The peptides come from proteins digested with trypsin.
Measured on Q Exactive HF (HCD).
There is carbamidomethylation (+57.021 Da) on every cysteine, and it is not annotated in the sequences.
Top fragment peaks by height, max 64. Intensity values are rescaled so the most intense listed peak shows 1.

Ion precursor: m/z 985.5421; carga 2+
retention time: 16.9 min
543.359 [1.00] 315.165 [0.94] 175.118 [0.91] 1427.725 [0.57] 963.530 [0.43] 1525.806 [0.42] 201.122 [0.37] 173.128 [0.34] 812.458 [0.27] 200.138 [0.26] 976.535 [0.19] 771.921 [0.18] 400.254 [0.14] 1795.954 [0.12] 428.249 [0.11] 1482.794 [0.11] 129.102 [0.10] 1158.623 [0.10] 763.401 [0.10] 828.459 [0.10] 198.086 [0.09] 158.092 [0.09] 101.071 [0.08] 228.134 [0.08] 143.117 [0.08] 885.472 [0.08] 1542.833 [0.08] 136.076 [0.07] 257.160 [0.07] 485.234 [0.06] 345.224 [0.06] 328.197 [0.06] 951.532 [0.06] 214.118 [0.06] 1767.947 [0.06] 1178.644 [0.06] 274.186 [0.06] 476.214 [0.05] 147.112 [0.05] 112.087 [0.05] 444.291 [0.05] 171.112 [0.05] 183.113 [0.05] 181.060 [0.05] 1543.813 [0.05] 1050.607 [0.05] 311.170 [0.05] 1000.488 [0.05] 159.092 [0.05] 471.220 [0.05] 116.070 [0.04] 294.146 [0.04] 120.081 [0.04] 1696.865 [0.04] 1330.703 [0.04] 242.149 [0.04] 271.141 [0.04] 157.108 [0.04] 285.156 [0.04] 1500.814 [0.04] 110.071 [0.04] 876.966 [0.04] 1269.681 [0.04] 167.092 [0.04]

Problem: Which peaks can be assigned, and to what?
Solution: 175.118 y1 +R, 274.186 y2 +V, 345.224 y3 +A, 444.291 y4 +V, 543.359 y5 +V, 812.458 y8 +PGD, 1542.833 y14, 771.921 y14^2+, 828.459 y15^2+ +I, 201.122 b2 +TV, 315.165 b3 +N, 428.249 b4 +I, 1158.623 b10, 1427.725 b13 +PGD, 1795.954 b17, 157.108 y1-H2O, 158.092 y1-NH3, 257.160 y2-NH3, 328.197 y3-NH3, 951.532 y9-NH3, 1050.607 y10-NH3, 1525.806 y14-NH3, 763.401 y14-NH3^2+, 876.966 y16-NH3^2+, 183.113 b2-H2O, 173.128 a2, 400.254 a4, 976.535 precursor-H2O^2+, 143.117 int VA-CO, 171.112 int VA, 200.138 int NI-CO, 214.118 int VN, 228.134 int NI, 476.214 int PSYQ, 101.071 Q immonium, 112.087 R-NH3 immonium, 136.076 Y immonium

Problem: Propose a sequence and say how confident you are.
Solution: TVNIPSYQVRPGDVVAVR (firm)

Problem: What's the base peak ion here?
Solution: That's y5 at m/z 543.359, in other words the last 5 residues (VVAVR), charge 1+.

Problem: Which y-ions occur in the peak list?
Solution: y1, y2, y3, y4, y5, y8, y14 and y15.

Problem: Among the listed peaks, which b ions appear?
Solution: b2, b3, b4, b10, b13 and b17.